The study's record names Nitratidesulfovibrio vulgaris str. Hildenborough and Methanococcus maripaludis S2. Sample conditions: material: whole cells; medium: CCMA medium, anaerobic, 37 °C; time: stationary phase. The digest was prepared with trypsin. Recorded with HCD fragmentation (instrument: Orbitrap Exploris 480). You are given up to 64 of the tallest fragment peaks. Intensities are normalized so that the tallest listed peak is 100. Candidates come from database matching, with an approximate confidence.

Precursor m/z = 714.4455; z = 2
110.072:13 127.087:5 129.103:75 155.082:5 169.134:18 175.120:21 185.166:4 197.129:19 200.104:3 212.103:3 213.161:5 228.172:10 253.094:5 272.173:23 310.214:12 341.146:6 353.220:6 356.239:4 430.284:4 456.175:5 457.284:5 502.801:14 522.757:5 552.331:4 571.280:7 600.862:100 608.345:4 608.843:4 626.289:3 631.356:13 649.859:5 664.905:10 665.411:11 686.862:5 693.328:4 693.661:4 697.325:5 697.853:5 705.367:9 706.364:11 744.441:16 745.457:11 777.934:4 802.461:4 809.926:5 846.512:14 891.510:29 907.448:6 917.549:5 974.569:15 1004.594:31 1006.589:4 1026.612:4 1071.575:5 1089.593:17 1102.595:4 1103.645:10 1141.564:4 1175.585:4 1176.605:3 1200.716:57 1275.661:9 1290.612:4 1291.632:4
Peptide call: VKPVLFINKVDR (prob. 0.99)
Precursor mass error: +7.3 ppm | Bond coverage: 8 of 11 | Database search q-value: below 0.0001 | Measured neutral mass: 1426.876 Da | Stretches of unproven order: N8-D11
Interpreted peaks: 175.120: y1, 631.356: y5, 744.441: y6, 891.510: y7, 1004.594: y8, 502.801: y8^2, 552.331: y9^2, 1200.716: y10, 600.862: y10^2, 664.905: y11^2, 228.172: b2, 169.134: internal PV-CO, 185.166: internal VL-CO, 197.129: internal PV, 213.161: internal VL, 310.214: internal PVL, 457.284: internal PVLF, 665.411: y11^2+i